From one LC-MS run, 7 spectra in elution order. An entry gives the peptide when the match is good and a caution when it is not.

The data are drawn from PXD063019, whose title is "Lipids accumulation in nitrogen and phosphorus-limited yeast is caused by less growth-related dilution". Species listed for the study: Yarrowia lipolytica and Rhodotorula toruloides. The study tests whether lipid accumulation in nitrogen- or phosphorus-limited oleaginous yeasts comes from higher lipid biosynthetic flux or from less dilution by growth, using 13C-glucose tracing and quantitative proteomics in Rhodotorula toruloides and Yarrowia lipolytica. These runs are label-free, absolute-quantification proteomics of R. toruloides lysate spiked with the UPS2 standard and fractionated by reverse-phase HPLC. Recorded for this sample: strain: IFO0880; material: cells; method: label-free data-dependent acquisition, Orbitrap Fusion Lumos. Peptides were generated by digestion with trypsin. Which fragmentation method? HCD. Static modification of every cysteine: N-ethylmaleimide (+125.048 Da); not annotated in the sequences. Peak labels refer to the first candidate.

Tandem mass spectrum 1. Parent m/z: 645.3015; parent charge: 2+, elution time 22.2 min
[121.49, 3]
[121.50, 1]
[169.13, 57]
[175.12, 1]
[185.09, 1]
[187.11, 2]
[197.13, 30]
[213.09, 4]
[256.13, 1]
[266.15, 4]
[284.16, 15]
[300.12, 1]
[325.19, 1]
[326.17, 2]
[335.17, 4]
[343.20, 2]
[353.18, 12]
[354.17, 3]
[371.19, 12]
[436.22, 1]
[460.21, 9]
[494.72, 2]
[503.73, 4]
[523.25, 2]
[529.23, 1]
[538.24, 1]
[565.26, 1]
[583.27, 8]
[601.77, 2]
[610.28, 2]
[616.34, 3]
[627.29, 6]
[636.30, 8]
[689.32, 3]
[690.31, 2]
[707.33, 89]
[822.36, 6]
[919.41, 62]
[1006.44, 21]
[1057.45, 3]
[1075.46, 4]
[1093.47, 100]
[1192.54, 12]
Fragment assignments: no assignments
Possible sequences: unidentified

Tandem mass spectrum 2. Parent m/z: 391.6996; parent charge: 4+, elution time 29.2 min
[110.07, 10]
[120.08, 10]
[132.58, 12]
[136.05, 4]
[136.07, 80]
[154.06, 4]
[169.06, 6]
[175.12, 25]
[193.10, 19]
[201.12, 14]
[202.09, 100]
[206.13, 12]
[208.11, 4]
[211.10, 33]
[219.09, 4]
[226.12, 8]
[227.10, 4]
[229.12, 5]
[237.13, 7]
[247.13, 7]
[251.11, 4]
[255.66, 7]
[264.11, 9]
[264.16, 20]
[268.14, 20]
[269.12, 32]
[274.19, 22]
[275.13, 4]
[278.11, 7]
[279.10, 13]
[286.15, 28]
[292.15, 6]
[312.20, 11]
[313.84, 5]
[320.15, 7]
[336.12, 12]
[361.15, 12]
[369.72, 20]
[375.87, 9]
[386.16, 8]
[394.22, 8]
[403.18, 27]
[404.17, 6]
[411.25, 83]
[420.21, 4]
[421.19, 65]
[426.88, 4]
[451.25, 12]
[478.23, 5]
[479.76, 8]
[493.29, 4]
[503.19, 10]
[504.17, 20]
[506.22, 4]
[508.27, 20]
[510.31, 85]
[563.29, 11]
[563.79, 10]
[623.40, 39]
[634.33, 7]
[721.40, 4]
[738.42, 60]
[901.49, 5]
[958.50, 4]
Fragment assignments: no assignments
Possible sequences: no peptide assigned

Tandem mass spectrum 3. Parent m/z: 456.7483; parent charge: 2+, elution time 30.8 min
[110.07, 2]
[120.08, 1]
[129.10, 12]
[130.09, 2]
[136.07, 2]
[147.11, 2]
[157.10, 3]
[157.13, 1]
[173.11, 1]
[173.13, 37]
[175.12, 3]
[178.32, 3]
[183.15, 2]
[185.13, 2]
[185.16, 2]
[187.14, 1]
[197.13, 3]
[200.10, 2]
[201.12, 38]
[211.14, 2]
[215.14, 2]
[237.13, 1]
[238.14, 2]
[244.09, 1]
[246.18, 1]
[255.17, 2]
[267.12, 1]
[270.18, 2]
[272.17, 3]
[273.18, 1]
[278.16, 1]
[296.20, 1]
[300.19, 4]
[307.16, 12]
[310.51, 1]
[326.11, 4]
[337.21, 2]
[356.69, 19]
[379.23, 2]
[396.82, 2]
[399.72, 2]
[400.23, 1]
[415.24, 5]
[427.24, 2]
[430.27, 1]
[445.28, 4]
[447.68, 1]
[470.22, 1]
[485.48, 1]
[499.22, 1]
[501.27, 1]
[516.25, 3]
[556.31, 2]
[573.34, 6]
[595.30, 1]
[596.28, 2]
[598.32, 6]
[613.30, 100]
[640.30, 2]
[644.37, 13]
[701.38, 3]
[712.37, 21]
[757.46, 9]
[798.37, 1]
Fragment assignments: no assignments
Possible sequences: no reliable match

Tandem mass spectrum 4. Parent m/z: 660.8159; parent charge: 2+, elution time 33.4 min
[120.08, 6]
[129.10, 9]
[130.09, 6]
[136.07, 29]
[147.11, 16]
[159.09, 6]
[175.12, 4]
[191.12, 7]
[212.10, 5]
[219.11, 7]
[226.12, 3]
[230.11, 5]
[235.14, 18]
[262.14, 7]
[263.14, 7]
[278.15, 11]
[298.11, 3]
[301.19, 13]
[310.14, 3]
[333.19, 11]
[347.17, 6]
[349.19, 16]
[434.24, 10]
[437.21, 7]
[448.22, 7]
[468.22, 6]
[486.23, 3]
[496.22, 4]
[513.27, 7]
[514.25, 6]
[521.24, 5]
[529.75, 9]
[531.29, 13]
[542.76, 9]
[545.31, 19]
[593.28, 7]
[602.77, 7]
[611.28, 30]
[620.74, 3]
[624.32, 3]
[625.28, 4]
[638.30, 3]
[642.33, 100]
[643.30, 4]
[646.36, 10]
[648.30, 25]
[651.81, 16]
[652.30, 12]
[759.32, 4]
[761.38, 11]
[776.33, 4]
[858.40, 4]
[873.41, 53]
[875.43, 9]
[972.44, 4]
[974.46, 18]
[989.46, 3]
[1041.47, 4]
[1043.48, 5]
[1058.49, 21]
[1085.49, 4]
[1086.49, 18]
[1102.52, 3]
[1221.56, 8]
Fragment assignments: no assignments
Possible sequences: unassigned

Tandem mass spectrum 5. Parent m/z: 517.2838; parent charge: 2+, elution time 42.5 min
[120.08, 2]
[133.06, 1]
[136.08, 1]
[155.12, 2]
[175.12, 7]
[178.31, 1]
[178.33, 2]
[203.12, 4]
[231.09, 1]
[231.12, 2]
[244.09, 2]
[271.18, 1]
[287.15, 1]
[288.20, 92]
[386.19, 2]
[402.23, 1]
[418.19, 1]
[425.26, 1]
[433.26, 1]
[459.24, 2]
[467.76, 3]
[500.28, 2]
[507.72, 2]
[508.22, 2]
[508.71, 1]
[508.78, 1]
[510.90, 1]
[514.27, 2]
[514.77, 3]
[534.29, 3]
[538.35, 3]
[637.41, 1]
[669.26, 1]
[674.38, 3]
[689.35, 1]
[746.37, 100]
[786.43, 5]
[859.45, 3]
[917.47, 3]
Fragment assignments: imm F (120.08), y1 (175.12), a2 (203.12), b2 (231.12), y2-NH3 (271.18), y2 (288.20), y6^2+ (402.23), y4 (500.28), b4 (534.29), b6 (746.37), y6-NH3 (786.43), b7 (859.45), y7-NH3 (917.47)
Possible sequences: {"VMFRPDIR": "60%", "none of these": "40%"}

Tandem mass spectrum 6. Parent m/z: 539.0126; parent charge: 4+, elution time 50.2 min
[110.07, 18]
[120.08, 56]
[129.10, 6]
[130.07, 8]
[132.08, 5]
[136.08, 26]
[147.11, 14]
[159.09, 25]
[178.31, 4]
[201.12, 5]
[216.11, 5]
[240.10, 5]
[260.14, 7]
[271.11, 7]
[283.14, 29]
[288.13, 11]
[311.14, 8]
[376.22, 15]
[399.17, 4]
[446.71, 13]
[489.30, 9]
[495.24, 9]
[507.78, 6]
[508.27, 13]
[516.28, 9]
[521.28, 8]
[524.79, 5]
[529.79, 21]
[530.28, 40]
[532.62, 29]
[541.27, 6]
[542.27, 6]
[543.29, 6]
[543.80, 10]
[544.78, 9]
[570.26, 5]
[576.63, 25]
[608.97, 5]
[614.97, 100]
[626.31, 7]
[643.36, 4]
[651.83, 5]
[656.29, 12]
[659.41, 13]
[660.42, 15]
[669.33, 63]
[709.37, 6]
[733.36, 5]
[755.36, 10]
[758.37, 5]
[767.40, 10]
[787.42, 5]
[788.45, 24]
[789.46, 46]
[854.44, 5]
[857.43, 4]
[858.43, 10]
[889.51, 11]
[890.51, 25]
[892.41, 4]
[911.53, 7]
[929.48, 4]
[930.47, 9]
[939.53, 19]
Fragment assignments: no assignments
Possible sequences: none found
Seems to contain ions of: WTEGLISAAK/2 at m/z 538.29, with y1 (147.11), b2 (288.13), y4 (376.22), y5 (489.30), y7 (659.41), y8 (788.45), y9 (889.51)

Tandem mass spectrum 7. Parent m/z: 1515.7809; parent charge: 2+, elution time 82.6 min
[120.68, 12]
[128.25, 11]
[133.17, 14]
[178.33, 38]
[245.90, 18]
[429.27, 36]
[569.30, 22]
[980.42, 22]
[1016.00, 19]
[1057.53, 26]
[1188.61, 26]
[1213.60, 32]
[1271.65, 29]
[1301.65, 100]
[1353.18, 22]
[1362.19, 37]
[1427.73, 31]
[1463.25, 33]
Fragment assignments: no assignments
Possible sequences: unidentified